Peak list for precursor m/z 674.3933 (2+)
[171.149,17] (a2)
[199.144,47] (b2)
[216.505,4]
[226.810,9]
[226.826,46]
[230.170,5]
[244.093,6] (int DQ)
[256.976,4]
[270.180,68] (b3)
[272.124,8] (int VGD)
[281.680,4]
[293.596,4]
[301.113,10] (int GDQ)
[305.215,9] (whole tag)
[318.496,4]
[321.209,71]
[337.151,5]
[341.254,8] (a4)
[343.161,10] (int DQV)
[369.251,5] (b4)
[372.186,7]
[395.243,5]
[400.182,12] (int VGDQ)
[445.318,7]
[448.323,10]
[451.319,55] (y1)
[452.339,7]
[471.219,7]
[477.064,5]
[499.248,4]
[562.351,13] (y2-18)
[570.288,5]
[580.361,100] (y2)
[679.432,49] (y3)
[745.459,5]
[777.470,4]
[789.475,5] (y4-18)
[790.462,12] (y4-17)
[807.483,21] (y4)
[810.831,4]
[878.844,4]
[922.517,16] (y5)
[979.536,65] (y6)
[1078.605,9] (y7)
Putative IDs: {"VVAVGDQVEK[TMTpro]": "99%"}
Theoretical neutral mass: 1346.7730 Da; Precursor mass error: -0.7 ppm; Share of listed intensity explained: 70%; Neutral mass: 1346.772 Da

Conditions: Digestion protease: trypsin. Measurements were performed with Orbitrap Fusion Lumos as the instrument.